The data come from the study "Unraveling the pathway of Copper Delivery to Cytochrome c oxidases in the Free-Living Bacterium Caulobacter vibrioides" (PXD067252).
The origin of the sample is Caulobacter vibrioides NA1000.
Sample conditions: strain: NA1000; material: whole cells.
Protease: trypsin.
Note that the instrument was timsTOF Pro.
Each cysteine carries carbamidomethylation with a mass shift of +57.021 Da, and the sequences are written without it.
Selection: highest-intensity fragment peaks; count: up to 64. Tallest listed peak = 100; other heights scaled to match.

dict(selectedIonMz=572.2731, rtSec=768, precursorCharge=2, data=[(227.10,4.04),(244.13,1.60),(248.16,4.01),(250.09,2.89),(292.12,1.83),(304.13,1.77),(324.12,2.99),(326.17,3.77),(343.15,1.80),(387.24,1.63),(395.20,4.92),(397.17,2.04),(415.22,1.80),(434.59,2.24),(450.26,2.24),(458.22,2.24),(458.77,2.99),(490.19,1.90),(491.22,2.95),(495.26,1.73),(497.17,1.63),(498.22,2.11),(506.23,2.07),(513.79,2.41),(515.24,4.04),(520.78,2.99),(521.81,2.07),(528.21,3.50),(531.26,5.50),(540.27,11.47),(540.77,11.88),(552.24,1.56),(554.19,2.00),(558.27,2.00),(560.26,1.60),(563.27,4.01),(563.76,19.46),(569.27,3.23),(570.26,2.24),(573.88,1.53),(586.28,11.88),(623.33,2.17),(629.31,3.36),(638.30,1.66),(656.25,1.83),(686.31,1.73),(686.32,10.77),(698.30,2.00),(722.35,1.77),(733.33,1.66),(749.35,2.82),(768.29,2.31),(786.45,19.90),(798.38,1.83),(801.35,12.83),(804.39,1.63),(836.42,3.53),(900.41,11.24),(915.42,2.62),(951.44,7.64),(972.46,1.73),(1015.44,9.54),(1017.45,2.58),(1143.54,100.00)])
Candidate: KDVDGAYM[Oxidation]TK - 99%
Molecular formula: C48H78N12O18S; Calculated monoisotopic mass: 1142.5278 Da; Error: +3.4 ppm; Intensity explained: 69%; Bonds covered: 8 of 9; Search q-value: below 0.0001; Taxon: Homo sapiens; Neutral mass: 1142.532 Da; Residues whose order the peaks leave open: T9-K10
Labelled peaks: 227.10 is b2-NH3; 244.13 is b2; 248.16 is y2; 326.17 is b3-NH3; 395.20 is y3; 458.22 is b4; 498.22 is b5-NH3; 515.24 is b5; 540.27 is p-CH4SO++; 540.77 is p-CH4SO++ isotope; 563.27 is p-H2O++; 563.76 is p-NH3++; 569.27 is b6-NH3; 586.28 is b6; 629.31 is y5; 686.32 is y6; 749.35 is b7; 801.35 is y7; 900.41 is y8; 951.44 is y9-CH4SO; 1015.44 is y9; 1143.54 is p